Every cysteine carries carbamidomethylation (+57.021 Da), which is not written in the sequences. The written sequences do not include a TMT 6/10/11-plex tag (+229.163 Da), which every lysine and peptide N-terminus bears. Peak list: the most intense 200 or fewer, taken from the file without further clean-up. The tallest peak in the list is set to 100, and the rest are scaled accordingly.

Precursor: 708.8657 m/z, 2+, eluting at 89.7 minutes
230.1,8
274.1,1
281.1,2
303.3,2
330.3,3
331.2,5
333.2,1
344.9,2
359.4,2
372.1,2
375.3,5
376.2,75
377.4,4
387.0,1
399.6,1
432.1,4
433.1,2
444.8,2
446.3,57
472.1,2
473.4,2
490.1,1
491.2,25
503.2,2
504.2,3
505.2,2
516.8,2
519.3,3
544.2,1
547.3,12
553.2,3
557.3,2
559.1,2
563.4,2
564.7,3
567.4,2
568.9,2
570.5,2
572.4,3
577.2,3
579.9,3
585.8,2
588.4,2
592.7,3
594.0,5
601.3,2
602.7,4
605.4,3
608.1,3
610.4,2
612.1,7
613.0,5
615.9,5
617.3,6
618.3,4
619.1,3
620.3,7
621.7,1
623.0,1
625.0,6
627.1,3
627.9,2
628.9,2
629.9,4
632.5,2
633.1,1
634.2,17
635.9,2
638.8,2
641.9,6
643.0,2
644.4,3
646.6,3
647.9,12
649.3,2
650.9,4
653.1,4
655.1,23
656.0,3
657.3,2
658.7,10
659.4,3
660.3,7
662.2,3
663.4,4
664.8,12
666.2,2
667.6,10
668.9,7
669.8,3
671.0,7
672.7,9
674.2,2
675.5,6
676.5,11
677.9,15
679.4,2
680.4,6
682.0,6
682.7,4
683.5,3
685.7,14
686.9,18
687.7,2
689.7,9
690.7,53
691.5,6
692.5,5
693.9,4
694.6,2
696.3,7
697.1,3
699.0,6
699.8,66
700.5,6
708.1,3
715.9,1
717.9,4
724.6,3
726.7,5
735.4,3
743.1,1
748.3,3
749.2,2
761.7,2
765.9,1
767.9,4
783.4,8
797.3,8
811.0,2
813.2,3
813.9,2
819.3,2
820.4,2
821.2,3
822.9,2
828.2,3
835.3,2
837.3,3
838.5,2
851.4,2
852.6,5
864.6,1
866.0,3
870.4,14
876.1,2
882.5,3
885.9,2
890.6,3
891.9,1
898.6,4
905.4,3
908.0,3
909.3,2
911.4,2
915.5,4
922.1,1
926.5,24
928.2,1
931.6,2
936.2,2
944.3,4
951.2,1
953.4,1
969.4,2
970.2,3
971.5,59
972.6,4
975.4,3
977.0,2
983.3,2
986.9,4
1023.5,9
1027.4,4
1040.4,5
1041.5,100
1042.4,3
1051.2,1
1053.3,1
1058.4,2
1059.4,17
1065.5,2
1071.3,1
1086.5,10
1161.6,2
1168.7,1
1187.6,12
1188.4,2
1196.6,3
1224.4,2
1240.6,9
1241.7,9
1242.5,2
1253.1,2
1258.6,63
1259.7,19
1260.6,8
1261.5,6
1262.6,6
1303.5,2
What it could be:
  TDTSYEDK [almost certain]
Modified residues: only the fixed ones | Chemical formula: C55[13C]8H99N11[15N]2O23 | Precursor error: -1.2 ppm | Backbone bonds with an ion: 7 of 7 | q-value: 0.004
Fragment matches: 331.2 -> b1, 376.2 -> y1, 377.4 -> y1 13C, 446.3 -> b2, 491.2 -> y2, 519.3 -> a3, 547.3 -> b3, 620.3 -> y3, 634.2 -> b4, 699.8 -> precursor-H2O++, 783.4 -> y4, 797.3 -> b5, 870.4 -> y5, 926.5 -> b6, 971.5 -> y6, 972.6 -> y6 13C, 1023.5 -> b7-H2O, 1041.5 -> b7, 1042.4 -> b7 13C, 1086.5 -> y7

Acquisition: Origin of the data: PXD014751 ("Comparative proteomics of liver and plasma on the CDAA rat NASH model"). Sample: Rattus norvegicus. The protease here was trypsin. The instrument was Orbitrap Fusion Lumos, and the fragmentation method was CID. Fragment tolerance: 0.5 m/z.